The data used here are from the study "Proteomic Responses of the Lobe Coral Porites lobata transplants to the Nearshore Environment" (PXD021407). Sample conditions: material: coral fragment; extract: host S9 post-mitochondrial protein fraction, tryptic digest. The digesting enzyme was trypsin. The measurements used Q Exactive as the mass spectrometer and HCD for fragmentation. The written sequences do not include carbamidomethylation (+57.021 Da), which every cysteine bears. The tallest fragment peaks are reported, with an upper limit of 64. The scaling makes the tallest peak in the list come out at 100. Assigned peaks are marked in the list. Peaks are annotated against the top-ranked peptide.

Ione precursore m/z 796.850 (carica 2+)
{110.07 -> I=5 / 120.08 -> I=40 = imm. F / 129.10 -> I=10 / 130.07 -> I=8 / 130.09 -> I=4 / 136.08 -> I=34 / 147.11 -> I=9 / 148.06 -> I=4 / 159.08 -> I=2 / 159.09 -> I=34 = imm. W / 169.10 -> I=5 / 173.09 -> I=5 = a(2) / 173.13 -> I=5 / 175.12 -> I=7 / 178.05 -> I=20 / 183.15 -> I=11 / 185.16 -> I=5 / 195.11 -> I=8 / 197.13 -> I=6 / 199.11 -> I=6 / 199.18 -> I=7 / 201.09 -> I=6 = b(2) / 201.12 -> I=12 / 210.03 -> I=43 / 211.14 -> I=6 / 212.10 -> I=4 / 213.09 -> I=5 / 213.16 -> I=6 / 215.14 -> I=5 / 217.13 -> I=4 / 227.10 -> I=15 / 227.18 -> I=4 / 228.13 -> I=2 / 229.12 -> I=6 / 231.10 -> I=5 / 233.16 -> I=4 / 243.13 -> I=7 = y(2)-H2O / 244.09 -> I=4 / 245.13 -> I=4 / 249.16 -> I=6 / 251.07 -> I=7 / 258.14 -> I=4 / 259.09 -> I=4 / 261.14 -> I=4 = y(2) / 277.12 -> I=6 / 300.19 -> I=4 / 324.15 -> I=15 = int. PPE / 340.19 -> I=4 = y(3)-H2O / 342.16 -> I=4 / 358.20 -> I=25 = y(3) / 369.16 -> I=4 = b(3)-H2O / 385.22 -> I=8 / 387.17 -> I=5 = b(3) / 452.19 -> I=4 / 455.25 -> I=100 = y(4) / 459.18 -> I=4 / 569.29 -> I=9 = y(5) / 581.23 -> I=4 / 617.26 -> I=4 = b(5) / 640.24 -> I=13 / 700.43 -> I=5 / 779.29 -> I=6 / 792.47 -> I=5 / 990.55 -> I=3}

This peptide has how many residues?
13 amino acid residues.

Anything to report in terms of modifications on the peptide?
The answer is no.

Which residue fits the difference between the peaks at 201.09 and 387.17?
The spacing comes out at 186.08. That corresponds to tryptophan (W), residue mass 186.08.

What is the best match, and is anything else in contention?
- EAWTEMFENPPEL (99%)

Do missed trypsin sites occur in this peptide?
No, none.